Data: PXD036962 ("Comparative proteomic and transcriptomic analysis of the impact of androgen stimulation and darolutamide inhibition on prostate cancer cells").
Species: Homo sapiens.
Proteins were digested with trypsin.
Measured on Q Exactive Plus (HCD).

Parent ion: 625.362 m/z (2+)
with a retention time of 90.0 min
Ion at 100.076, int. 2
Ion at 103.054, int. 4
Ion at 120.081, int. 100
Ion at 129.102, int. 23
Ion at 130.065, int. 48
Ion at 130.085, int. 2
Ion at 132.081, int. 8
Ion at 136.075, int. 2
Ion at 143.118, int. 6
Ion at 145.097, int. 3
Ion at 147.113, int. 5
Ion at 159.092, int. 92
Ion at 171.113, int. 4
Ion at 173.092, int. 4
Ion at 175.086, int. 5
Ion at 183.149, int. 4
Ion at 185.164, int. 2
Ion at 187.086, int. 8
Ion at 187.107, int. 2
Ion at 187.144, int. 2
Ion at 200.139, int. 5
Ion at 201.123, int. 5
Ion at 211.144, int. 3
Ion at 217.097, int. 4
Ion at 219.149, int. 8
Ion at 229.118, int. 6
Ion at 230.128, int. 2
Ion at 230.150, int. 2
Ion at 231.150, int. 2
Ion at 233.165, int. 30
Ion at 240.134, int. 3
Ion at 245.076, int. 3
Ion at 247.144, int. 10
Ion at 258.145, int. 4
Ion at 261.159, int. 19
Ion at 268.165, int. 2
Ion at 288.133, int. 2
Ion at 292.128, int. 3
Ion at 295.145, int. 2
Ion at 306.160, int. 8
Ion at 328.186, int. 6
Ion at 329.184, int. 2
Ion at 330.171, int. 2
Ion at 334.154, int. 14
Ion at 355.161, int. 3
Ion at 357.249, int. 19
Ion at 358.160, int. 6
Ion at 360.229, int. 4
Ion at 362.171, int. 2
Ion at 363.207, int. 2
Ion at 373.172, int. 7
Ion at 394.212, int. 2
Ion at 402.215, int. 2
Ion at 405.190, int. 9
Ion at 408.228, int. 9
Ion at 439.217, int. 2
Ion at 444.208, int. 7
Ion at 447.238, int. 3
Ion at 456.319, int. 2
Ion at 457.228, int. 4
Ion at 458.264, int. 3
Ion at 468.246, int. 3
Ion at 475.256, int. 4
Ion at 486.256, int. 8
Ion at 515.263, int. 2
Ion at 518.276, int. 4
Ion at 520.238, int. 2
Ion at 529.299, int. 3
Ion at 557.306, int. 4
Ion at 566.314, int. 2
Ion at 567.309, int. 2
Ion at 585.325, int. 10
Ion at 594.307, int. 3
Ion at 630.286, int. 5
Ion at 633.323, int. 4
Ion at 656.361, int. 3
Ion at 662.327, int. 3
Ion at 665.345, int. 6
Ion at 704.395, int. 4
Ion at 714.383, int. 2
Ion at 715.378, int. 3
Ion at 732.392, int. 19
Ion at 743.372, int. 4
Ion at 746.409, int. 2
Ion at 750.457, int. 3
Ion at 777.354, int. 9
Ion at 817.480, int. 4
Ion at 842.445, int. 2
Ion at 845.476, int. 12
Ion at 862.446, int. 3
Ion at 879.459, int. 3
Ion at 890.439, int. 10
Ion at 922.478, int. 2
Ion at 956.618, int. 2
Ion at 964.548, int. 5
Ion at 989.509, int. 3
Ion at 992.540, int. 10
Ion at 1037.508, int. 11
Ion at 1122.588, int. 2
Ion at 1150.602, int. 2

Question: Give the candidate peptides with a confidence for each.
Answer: ATLDVFFVPLK, probability 99%

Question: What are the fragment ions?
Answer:
  147.113 y1
  357.249 y3
  456.319 y4
  750.457 y6
  964.548 y8
  173.092 b2
  129.102 y1-H2O
  130.085 y1-NH3
  268.165 b3-H2O
  145.097 a2
  120.081 imm F

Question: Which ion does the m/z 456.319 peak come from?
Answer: m/z 456.319 is due to y4, that is, the last 4 residues (VPLK), charge 1+.